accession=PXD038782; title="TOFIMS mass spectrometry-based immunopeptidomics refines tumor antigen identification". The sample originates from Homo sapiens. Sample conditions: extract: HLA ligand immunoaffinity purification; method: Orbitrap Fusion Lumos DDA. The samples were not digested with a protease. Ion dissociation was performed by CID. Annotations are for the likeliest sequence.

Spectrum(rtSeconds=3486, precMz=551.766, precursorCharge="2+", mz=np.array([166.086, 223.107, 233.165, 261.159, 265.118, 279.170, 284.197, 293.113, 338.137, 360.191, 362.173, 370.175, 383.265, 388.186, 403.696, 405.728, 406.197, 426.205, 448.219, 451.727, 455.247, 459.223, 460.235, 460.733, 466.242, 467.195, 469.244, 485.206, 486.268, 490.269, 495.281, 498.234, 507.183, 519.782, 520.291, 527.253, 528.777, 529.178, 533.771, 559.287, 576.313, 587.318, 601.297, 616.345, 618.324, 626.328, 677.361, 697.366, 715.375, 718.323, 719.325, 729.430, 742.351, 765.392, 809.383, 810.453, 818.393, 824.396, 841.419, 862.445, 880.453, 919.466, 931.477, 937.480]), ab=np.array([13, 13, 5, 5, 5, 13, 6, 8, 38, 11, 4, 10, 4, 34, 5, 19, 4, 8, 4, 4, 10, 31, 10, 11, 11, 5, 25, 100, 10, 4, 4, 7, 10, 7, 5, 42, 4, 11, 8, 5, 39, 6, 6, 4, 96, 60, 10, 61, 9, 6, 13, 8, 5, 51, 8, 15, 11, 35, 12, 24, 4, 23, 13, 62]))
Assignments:
- 338.14: y3
- 467.20: y4-H2O
- 485.21: y4
- 601.30: b5-NH3
- 618.32: b5
- 765.39: b6
- 919.47: b8-H2O
- 937.48: b8
Interpretation: VYQNIFTAM[+15.9949] (90%)
PTMs: oxidation on M9
Molecular formula: C50H75N11O15S
Matched intensity: 34%
Backbone bonds with an ion: 3 of 8
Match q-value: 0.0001
Neutral mass: 1101.517 Da
Order not fixed by the main ion series: V1-I5, T7-A8
Probably mixed in: KFSNVTM[+15.9949]LF (2+, m/z 551.78): y1 166.09, y2 279.17, y3 426.21, y4 527.25, b5 576.31, b6 677.36, b7 824.40